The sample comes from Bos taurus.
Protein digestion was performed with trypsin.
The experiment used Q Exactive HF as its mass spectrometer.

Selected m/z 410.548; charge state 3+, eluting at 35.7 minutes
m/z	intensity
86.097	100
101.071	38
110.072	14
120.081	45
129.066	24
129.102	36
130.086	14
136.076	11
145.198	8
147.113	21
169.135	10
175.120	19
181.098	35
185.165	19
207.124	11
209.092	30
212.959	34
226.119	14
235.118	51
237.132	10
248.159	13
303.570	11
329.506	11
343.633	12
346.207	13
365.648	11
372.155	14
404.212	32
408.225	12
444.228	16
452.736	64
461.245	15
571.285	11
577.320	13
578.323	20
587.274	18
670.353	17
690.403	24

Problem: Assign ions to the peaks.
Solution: y1 (147.113), y3 (408.225), y4 (571.285), y5 (670.353), y6++ (404.212), y7++ (452.736), y1-H2O (129.102), y1-NH3 (130.086), y7-NH3++ (444.228), b2-H2O (209.092), immonium H (110.072), immonium F (120.081), immonium Y (136.076)

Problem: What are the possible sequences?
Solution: EPVPHVYFNK
Estimated confidence: high, 99%
Not ruled out: n/a

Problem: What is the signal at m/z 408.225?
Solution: The signal at m/z 408.225 is annotated y3: the last 3 residues (FNK), charge 1+.

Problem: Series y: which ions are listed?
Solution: y1, y3, y4, y5, y6 and y7.